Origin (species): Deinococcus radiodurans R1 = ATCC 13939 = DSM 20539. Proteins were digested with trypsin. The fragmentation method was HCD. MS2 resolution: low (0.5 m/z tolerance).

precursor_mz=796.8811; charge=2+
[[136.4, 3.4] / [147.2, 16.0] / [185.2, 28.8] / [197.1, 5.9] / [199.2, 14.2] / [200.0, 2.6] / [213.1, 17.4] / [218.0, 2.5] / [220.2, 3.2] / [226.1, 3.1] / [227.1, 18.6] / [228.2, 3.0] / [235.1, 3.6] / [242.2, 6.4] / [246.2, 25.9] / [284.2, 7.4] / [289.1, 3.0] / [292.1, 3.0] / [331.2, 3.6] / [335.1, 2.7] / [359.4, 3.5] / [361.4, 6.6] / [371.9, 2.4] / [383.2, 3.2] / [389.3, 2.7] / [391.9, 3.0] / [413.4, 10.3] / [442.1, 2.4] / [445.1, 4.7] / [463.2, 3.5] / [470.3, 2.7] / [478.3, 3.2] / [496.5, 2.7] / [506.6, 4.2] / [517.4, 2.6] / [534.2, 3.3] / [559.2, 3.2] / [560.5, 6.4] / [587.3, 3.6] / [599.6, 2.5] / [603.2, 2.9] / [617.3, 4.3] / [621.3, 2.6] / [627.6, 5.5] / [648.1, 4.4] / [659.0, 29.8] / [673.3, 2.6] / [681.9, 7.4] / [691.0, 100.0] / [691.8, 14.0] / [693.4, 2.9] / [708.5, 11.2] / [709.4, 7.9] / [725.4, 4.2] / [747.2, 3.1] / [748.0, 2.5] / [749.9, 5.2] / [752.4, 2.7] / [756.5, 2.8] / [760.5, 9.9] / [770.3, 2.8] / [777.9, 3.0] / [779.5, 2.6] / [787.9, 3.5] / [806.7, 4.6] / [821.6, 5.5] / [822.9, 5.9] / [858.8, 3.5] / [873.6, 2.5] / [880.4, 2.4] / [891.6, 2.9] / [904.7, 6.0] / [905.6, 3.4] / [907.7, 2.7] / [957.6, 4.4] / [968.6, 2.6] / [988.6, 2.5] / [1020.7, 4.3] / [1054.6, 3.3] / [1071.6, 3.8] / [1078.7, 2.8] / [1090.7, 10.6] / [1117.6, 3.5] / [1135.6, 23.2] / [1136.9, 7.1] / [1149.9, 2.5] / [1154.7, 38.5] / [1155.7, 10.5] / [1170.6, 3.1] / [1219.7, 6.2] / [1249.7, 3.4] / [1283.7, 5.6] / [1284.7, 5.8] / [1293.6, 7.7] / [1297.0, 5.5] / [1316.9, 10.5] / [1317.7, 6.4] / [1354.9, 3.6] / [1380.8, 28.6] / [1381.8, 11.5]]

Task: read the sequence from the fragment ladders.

Precursor m/z 796.8811 at 2+ works out to 1591.748 Da neutral mass.

For the y series, read from the C-terminus and start from water plus a proton (19.018):
y1 147.2: +128.2 = K/Q
y2 246.2: +99.0 = V
y3 361.4: +115.2 = D
y? 708.5: +347.1 = unidentified residues
y? 821.6: +113.1 = L/I
y? 968.6: +147.0 = a mass that would fit F, or M(+15.99)
y? 1154.7: +186.1 = tentatively W, or A + D, or E + G, or S + V, order unknown
y? 1283.7: +129.0 = E
y? 1380.8: +97.1 = P
Final y -> MH+: 212.0 = tentatively D + P, or L/I + V, order unknown

b ladder (N-terminus first), start = proton (1.007):
b2 213.1: +212.1 = tentatively D + P, or L/I + V, order unknown
b? 496.5: +283.4 = tentatively P + W, order unknown

Joining the ladders at b 496.5 and y 1154.7: 57.4 = G
Joining the ladders at b 496.5 and y 968.6: 128.7 = E

The steps fix <212.1>PEGE<147.0>L<347.1>DV(K/Q), where a mass stands for residues that they leave open. L = Leu or Ile.

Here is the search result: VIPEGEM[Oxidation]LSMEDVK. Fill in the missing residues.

VI weighs 212.152, for the gap of 212.1.
M[Oxidation] weighs 147.035, for the gap of 147.0.
SME weighs 347.115, for the gap of 347.1.
Peptide mass: 1591.747 Da (calculated).

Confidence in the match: very strong
Peak annotations: y12^2 691.0; y10 1154.7; a2 185.2; y12 1380.8; y2 246.2; b2 213.1; y1 147.2; y12 13C 1381.8; y6 708.5; y10 13C 1155.7; y3 361.4; y11 1283.7; y7 821.6; b5 496.5; y8 968.6